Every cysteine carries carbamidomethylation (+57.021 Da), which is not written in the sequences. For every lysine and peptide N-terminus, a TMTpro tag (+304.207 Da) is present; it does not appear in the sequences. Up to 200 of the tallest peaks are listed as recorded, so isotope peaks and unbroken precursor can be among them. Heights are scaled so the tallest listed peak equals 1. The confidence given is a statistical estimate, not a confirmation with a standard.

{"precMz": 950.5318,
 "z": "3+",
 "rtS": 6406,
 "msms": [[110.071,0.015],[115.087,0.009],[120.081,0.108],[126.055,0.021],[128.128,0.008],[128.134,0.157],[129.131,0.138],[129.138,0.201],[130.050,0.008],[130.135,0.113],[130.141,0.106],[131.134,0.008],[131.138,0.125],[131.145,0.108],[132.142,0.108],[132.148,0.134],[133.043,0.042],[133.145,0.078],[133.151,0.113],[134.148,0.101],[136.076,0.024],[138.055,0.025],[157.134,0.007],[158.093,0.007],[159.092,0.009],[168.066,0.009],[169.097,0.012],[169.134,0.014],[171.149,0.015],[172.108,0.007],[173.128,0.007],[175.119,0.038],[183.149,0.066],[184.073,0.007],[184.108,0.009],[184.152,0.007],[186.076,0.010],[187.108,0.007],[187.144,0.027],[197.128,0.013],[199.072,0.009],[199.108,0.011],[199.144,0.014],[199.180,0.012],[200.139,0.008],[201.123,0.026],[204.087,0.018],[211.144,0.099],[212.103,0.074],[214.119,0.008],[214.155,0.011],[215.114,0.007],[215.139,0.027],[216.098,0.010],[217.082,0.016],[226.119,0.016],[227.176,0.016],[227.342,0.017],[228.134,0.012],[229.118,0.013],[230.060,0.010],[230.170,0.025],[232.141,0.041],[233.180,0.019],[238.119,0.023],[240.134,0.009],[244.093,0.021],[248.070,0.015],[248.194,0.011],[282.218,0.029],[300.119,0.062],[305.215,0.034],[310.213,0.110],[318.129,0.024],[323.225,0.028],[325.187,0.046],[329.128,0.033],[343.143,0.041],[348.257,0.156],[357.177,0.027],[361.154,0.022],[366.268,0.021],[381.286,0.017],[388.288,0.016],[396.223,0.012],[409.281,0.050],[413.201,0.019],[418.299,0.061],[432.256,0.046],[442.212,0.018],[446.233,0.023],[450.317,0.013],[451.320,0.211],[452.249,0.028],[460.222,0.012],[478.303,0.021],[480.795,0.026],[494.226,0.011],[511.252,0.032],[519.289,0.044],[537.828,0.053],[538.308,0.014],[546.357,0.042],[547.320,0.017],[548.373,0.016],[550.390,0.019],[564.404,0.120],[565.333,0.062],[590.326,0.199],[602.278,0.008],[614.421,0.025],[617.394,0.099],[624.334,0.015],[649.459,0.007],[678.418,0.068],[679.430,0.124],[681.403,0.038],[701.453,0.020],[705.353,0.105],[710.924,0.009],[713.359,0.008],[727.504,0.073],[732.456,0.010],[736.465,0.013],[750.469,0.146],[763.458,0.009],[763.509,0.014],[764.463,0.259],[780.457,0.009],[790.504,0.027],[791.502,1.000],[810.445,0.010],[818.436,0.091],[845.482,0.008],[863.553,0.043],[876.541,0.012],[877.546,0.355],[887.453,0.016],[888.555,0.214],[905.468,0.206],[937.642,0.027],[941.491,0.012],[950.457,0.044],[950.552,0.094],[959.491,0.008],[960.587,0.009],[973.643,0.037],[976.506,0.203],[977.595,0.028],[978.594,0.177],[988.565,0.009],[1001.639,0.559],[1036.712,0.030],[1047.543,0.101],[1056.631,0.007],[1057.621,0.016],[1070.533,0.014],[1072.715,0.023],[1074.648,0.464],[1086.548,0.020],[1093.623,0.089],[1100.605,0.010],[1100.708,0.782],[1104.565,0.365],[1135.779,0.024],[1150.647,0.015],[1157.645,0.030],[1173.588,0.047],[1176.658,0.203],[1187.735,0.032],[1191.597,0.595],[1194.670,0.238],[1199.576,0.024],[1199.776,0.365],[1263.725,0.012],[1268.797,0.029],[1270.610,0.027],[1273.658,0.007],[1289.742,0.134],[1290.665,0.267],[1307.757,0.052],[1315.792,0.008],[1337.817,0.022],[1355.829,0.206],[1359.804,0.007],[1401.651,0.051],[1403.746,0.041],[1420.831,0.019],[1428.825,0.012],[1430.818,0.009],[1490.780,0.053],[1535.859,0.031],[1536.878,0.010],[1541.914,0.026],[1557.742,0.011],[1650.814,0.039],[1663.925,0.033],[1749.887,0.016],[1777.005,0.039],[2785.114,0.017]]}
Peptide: M(+15.99)IILPLVVCSLVSGAASLDASSLGR, probability 0.99
Modified residues: oxidation on M1
Theoretical neutral mass: 2848.5727 Da
Share of listed intensity explained: 60%
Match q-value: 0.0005
Protein match: Amino acid transporter (Slc1a4, A6JQ21)
Residues: 85-109
Observed mass: 2848.574 Da
Peak annotations:
* 128.128 = reporter
* 128.134 = reporter
* 129.131 = reporter
* 129.138 = reporter
* 130.135 = reporter
* 130.141 = reporter
* 131.134 = reporter
* 131.138 = reporter
* 131.145 = reporter
* 132.142 = reporter
* 132.148 = reporter
* 133.043 = imm(C(cam))
* 133.145 = reporter
* 133.151 = reporter
* 134.148 = reporter
* 158.093 = y1-NH3
* 169.097 = internal VS-H2O
* 171.149 = internal VV-CO
* 173.128 = internal SL-CO
* 175.119 = y1
* 183.149 = internal LP-CO
* 184.152 = internal LP-CO M+1
* 187.108 = internal VS
* 199.144 = internal VV
* 199.180 = internal II-CO
* 201.123 = internal SL
* 211.144 = internal LP
* 215.114 = y2-NH3
* 216.098 = internal SGA
* 227.176 = internal II
* 229.118 = internal LD
* 230.060 = internal CS-H2O
* 232.141 = y2
* 248.070 = internal CS
* 305.215 = tag ion
* 310.213 = internal PLV
* 343.143 = internal CSL-H2O
* 361.154 = internal CSL
* 409.281 = internal PLVV
* 432.256 = y4
* 452.249 = b1
* 460.222 = internal VCSL
* 519.289 = y5
* 547.320 = b2-H2O
* 565.333 = b2
* 590.326 = y6
* 614.421 = b3-CH4SO
* 678.418 = b3
* 705.353 = y7
* 727.504 = b4-CH4SO
* 763.509 = a4
* 791.502 = b4
* 818.436 = y8
* 887.453 = y9-H2O
* 888.555 = b5
* 905.468 = y9
* 937.642 = b6-CH4SO
* 973.643 = a6
* 976.506 = y10
* 1001.639 = b6
* 1036.712 = b7-CH4SO
* 1047.543 = y11
* 1072.715 = a7
* 1086.548 = y12-H2O
* 1100.708 = b7
* 1104.565 = y12
* 1135.779 = b8-CH4SO
* 1173.588 = y13-H2O
* 1191.597 = y13
* 1199.776 = b8
* 1290.665 = y14
* 1359.804 = b9
* 1403.746 = y15
* 1428.825 = b10-H2O
* 1490.780 = y16
* 1541.914 = b11-H2O
* 1650.814 = y17
* 1749.887 = y18

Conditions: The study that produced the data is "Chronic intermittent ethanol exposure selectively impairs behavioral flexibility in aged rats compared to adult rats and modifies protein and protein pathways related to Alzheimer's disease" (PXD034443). Sample from Rattus norvegicus. Proteins were digested with trypsin. Data were collected on Q Exactive HF.